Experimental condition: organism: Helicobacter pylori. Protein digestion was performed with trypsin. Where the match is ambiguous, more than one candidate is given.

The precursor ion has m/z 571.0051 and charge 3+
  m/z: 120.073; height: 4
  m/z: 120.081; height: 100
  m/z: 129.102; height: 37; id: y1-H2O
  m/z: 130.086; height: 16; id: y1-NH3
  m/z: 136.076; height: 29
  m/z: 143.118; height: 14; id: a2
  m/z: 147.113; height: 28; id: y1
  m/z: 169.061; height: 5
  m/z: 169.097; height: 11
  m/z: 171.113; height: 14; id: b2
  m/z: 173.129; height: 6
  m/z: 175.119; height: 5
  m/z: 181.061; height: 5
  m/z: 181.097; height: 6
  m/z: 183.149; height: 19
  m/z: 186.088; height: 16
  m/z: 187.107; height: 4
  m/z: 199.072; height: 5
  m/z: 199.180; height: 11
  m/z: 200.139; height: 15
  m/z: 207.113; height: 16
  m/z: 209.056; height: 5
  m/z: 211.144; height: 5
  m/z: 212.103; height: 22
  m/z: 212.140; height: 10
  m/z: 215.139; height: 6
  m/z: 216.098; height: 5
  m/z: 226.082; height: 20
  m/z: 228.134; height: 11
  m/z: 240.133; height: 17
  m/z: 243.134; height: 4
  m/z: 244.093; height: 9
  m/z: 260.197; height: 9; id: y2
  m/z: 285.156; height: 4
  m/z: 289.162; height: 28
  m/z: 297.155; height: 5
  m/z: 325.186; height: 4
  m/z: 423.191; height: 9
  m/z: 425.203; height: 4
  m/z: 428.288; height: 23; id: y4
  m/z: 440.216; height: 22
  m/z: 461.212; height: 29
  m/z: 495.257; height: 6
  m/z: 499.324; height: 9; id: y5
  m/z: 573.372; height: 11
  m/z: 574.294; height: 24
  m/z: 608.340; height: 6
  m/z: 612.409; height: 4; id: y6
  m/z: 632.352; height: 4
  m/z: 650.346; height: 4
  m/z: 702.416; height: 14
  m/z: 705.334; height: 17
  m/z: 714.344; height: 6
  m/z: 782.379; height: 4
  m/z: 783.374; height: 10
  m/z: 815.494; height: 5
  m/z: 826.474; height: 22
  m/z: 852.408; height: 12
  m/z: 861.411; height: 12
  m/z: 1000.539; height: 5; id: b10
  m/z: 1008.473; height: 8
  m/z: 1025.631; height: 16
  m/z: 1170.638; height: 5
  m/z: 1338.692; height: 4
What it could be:
* LGITSLGDKDVIAPAIK - 90%
Molecular formula: C77H135N19O24
Mass error: +0.4 ppm
Residues the ladder does not order: L1-G2, I3-D10, P14-A15
Looks chimeric with: KINNDEFFMIGDNR, 3+, precursor 571.61. Ions: y1 175.119, y2 289.162, y4 461.212, y5 574.294, y6 705.334, b6 714.344, y7 852.408, b7 861.411, b8 1008.473